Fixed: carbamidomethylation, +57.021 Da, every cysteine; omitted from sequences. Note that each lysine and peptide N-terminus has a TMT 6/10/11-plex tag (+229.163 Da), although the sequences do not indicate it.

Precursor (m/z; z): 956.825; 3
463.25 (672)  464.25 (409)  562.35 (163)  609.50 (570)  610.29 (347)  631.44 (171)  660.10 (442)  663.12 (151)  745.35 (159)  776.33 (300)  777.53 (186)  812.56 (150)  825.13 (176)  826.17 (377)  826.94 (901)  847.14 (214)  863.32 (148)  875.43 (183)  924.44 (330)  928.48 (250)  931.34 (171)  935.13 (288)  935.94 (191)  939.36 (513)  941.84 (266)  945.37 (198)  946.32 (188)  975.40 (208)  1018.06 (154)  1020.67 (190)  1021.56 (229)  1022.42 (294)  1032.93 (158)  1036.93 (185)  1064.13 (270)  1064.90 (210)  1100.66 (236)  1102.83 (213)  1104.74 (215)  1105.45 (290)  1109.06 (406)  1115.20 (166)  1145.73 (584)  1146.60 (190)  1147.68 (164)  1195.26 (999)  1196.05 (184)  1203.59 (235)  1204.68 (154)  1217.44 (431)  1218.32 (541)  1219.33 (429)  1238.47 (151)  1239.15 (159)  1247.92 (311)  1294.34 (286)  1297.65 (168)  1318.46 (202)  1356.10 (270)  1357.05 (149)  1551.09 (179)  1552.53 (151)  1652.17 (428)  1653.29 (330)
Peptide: SSLLDTQGDFQETPVDQDTVSK
Probability: 90%
Next best: none
Mods: only the fixed ones
Molecular formula: C117[13C]8H200N28[15N]2O46
Calculated monoisotopic mass: 2867.4442 Da
Bonds covered: 6 of 21
Source protein: SANT and BTB domain regulator of class switch recombination (Sanbr, Q68FF0)
Organism: Mus musculus
Precursor neutral mass: 2867.453 Da
Fragment matches:
463.25 → y2
562.35 → y3
609.50 → y9^2
660.10 → y10^2
745.35 → b5
776.33 → b12^2
826.17 → b13^2
924.44 → b15^2
1021.56 → y7
1036.93 → b17-H2O^2
1203.59 → b20^2
1217.44 → y9
1318.46 → y10

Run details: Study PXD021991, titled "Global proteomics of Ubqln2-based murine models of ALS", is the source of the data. Species in the dataset: Homo sapiens and Mus musculus. enzyme=trypsin. The method of fragmentation was CID. Fragment m/z values are accurate only to about 0.5.